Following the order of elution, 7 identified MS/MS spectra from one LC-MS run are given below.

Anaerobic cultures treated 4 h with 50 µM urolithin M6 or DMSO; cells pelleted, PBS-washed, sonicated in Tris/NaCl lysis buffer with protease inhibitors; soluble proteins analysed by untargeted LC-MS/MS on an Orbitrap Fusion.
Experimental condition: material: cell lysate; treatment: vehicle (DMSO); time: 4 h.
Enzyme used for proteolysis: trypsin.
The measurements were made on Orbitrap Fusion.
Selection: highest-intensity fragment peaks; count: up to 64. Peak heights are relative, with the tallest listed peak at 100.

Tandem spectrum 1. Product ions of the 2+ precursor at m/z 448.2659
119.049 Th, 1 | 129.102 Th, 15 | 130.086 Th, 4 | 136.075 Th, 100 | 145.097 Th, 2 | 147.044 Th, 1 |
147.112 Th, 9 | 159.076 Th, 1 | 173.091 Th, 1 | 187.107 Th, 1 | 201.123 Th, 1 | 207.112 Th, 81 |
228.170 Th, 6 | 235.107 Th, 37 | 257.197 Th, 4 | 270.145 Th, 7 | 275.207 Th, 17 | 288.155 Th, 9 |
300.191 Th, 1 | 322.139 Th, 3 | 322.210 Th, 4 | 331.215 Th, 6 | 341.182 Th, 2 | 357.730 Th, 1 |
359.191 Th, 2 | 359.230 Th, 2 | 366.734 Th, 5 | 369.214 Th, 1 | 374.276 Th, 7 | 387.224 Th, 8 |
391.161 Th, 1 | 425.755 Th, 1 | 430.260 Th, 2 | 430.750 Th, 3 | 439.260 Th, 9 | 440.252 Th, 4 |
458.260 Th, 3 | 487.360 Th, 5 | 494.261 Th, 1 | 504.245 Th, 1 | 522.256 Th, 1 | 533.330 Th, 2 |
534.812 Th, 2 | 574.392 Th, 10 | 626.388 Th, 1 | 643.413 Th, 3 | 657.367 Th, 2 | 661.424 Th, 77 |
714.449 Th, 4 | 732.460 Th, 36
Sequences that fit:
- YASSLVKK, probability 99%
Chemical formula: C41H70N10O12; Calculated monoisotopic mass: 894.5175 Da; Backbone bonds with an ion: 7 of 7
What each peak is: y1 (147.112); y2 (275.207); y3 (374.276); y4 (487.360); y5 (574.392); y6 (661.424); y6++ (331.215); y7 (732.460); y7++ (366.734); b2 (235.107); b3 (322.139); b5 (522.256); y1-H2O (129.102); y1-NH3 (130.086); y2-H2O (257.197); y6-H2O (643.413); y6-H2O++ (322.210); y7-H2O (714.449); y7-H2O++ (357.730); b4-H2O (391.161); b5-H2O (504.245); a2 (207.112); a5 (494.261); precursor-H2O++ (439.260); AS internal (159.076); SL internal (201.123); VK internal (228.170); SSL-H2O internal (270.145); SSL internal (288.155); SLV internal (300.191); ASSL internal (359.191); SSLV internal (387.224); imm. Y (136.075)

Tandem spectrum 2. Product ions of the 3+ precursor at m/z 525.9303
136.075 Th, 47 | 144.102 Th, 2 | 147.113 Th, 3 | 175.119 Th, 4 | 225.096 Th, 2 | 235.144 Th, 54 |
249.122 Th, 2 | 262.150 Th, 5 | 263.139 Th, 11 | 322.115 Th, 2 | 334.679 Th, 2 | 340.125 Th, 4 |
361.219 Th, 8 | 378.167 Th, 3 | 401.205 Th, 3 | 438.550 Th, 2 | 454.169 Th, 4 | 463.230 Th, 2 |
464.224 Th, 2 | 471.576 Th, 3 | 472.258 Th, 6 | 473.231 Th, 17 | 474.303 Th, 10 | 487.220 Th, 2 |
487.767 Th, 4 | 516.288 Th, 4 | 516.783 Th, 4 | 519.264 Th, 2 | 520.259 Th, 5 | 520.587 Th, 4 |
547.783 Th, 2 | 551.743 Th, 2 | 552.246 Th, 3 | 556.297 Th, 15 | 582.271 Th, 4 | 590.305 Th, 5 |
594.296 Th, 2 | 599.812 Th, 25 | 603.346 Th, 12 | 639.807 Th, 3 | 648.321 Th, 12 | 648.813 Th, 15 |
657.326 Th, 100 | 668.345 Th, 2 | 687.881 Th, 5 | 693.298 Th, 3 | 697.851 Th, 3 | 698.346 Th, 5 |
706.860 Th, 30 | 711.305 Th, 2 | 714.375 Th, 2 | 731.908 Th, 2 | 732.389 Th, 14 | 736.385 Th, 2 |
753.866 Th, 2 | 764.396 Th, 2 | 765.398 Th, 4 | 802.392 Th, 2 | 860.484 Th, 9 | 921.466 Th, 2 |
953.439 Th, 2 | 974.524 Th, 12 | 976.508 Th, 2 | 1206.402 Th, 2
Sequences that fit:
- YVDSHNKEELVSR, probability 99%
Chemical formula: C67H106N20O24; Calculated monoisotopic mass: 1574.7689 Da; Backbone bonds with an ion: 12 of 12; Source protein: Leucine--tRNA ligase (leuS, A0ABV2FTY5)
What each peak is: y1 (175.119); y2 (262.150); y3 (361.219); y4 (474.303); y5 (603.346); y6 (732.389); y7 (860.484); y8 (974.524); y8++ (487.767); y9++ (556.297); y10++ (599.812); y11++ (657.326); y11+++ (438.550); y12++ (706.860); y12+++ (471.576); b2 (263.139); b3 (378.167); b8++ (487.220); b9++ (551.743); y6-H2O (714.375); y9-NH3++ (547.783); y11-H2O++ (648.321); y12-H2O++ (697.851); y12-NH3++ (698.346); b11-H2O++ (648.813); a2 (235.144); precursor-NH3+++ (520.259); SH internal (225.096); DSH-H2O internal (322.115); DSH internal (340.125); DSHN internal (454.169); imm. Y (136.075)

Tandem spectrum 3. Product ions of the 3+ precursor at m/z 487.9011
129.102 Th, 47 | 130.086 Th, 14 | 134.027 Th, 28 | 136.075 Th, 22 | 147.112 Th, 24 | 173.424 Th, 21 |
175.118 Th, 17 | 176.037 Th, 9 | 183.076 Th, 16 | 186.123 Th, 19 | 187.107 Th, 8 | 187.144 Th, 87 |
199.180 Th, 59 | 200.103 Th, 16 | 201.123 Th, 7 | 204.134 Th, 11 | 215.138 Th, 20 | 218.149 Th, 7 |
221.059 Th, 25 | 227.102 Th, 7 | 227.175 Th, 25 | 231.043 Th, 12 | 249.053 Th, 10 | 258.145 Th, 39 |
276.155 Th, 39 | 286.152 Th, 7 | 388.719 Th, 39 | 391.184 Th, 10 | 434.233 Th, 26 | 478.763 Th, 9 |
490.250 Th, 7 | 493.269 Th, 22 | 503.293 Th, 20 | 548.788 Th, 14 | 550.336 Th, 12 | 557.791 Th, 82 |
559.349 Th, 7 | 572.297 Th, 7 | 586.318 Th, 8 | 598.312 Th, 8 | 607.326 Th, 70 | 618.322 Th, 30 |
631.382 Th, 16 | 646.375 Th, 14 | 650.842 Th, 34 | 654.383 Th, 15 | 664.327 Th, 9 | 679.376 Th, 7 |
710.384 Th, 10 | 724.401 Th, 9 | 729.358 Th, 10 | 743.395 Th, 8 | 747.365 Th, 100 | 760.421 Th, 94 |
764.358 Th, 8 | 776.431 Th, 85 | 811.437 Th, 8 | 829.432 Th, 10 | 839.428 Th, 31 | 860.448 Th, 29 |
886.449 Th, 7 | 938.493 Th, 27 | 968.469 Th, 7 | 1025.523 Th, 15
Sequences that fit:
- C[+58.0055]SVERPELVDEK, probability 90%
Source protein: PTS system, glucose-like IIB component (CLOSTASPAR_03144, C0D1K6)
What each peak is: y1 (147.112); y2 (276.155); y3 (391.184); y4 (490.250); y7 (829.432); y8++ (493.269); y9++ (557.791); y10++ (607.326); y11++ (650.842); y11+++ (434.233); b2 (249.053); y1-H2O (129.102); y1-NH3 (130.086); y2-H2O (258.145); y9-H2O++ (548.788); b2-H2O (231.043); a1 (134.027); a2 (221.059)

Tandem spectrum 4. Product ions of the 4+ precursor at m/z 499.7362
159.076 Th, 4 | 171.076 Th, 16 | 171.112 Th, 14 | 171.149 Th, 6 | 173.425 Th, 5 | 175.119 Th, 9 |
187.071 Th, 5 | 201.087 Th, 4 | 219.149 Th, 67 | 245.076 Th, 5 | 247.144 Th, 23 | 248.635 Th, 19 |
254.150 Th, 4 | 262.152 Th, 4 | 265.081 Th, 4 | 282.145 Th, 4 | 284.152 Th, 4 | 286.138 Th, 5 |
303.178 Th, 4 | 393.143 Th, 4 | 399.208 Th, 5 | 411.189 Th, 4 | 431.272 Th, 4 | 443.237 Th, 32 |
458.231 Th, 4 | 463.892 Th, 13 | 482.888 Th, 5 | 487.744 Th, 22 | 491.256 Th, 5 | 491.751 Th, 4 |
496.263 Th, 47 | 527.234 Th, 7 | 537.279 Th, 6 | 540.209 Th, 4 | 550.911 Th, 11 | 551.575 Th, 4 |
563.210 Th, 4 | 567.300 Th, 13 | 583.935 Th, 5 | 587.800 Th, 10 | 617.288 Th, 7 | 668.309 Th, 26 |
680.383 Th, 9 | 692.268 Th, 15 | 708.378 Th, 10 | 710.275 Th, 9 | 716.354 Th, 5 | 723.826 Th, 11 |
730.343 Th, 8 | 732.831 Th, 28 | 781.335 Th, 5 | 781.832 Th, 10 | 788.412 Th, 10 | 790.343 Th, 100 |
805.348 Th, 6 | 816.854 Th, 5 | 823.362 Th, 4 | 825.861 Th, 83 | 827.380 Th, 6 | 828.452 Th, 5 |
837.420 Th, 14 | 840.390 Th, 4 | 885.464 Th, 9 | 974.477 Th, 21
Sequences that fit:
- FVVADEC[+58.0055]TVHENYKQR, probability 90%
Source protein: Probable nitronate monooxygenase (fabK, A0ABV1CZS0)
What each peak is: y1 (175.119); y2 (303.178); y3 (431.272); y5 (708.378); y6 (837.420); y7 (974.477); y7++ (487.744); y8++ (537.279); y9++ (587.800); y10++ (668.309); y11++ (732.831); y12++ (790.343); y12+++ (527.234); y13++ (825.861); y13+++ (550.911); y14+++ (583.935); b2 (247.144); y11-H2O++ (723.826); y12-H2O++ (781.335); y12-NH3++ (781.832); y13-H2O++ (816.854); a2 (219.149); AD-CO internal (159.076); VA internal (171.112); AD internal (187.071); DE internal (245.076); VAD internal (286.138)

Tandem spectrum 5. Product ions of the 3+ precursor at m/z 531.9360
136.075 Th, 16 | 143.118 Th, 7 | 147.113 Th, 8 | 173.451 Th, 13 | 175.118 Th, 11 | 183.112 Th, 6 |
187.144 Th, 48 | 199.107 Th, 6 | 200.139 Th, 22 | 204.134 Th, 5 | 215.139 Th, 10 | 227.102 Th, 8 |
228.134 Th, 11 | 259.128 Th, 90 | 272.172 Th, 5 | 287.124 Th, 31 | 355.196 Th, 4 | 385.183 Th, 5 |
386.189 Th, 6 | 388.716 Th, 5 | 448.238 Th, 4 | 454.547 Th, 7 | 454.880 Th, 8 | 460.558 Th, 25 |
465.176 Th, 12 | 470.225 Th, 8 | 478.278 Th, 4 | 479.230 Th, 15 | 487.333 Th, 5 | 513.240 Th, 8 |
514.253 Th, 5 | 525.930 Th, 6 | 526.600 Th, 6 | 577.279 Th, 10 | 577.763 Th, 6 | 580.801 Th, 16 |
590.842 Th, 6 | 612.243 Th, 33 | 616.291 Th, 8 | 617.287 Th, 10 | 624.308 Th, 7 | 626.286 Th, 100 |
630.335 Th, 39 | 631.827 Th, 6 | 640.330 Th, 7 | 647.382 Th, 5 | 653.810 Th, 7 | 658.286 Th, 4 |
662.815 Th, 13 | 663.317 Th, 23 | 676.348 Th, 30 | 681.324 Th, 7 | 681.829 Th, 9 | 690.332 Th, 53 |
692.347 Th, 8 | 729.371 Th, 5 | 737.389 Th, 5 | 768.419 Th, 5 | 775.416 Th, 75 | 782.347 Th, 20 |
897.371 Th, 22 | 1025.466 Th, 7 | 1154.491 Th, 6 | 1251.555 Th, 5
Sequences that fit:
- TLKPEKDGLFC[+58.0055]ER, probability 90%
What each peak is: y1 (175.118); y3 (465.176); y4 (612.243); y6 (782.347); y7 (897.371); y8 (1025.466); y8++ (513.240); y9++ (577.763); y10 (1251.555); y10++ (626.286); y11++ (690.332); y11+++ (460.558); b2 (215.139); y10-H2O++ (617.287); y11-H2O++ (681.324); a2 (187.144); precursor-H2O+++ (525.930); KPE internal (355.196); PEKD internal (470.225); PEKDGL internal (640.330); y11-H2O++ isotope (681.829)

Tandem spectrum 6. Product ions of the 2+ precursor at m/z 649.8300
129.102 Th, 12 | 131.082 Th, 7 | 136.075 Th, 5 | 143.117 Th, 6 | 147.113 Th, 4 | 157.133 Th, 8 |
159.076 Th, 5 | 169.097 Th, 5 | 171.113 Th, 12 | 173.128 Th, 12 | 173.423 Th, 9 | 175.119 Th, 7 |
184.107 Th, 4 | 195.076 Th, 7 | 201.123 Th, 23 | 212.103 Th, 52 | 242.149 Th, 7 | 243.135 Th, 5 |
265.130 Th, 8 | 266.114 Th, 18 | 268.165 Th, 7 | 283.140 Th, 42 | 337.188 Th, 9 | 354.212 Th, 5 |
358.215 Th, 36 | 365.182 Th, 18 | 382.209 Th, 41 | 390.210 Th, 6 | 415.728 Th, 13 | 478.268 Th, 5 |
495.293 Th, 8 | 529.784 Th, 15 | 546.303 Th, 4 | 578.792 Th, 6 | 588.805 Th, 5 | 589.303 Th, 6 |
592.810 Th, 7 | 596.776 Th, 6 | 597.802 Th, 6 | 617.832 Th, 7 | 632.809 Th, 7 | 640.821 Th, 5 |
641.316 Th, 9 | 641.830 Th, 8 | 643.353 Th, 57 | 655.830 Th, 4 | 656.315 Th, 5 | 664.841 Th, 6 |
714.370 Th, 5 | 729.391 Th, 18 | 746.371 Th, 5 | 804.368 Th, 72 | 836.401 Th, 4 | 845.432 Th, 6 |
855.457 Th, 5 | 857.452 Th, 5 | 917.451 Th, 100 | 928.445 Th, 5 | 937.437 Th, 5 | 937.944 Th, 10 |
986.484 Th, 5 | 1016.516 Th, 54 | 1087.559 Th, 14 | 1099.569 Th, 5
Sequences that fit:
- NPAVIC[+58.0055]PGVSAGR, probability 90%
Source protein: D-isomer specific 2-hydroxyacid dehydrogenase, catalytic domain protein (CLOSTASPAR_06792, C0DBY5)
What each peak is: y1 (175.119); y4 (390.210); y6 (546.303); y7 (643.353); y8 (804.368); y9 (917.451); y10 (1016.516); y11 (1087.559); y12++ (592.810); b2 (212.103); b3 (283.140); b4 (382.209); b5 (495.293); b6 (656.315); b2-NH3 (195.076); b3-H2O (265.130); b3-NH3 (266.114); b4-NH3 (365.182); b5-NH3 (478.268); a2 (184.107); a4 (354.212); precursor-H2O++ (640.821); precursor-NH3++ (641.316); SA-CO internal (131.082); AV-CO internal (143.117); SA internal (159.076); PA internal (169.097); AV internal (171.113); PAV internal (268.165)

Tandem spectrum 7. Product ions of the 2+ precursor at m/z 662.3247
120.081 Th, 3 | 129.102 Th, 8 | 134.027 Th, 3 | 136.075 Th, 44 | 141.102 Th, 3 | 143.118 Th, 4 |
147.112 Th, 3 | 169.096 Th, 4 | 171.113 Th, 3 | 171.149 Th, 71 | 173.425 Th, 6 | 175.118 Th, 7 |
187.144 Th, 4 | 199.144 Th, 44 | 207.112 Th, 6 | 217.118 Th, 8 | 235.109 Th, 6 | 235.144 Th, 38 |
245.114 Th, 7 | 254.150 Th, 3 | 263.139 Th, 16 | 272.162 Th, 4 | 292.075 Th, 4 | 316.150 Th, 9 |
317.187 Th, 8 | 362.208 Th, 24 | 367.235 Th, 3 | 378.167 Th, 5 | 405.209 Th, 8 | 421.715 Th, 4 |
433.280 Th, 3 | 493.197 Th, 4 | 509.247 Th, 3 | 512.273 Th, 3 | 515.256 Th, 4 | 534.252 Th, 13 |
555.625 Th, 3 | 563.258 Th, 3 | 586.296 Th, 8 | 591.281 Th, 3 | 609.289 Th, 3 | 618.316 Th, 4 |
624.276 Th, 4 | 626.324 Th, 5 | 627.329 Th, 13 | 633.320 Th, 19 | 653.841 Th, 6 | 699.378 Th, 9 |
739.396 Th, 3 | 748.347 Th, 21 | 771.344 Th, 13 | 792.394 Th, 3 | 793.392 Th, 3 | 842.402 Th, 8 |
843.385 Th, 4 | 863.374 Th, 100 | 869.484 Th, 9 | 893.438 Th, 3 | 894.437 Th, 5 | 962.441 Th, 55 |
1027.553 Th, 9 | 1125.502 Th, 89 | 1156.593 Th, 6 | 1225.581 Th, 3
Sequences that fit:
- VVYVDDVETER, probability 99%
Chemical formula: C57H90N14O22; Calculated monoisotopic mass: 1322.6354 Da; Backbone bonds with an ion: 8 of 10; Source protein: VanW-like protein (CLOSTASPAR_06752, C0DBU5)
What each peak is: y1 (175.118); y3 (405.209); y4 (534.252); y5 (633.320); y6 (748.347); y7 (863.374); y8 (962.441); y9 (1125.502); y9++ (563.258); b2 (199.144); b3 (362.208); a2 (171.149); VY-CO internal (235.144); VY internal (263.139); YVD internal (378.167); imm. Y (136.075)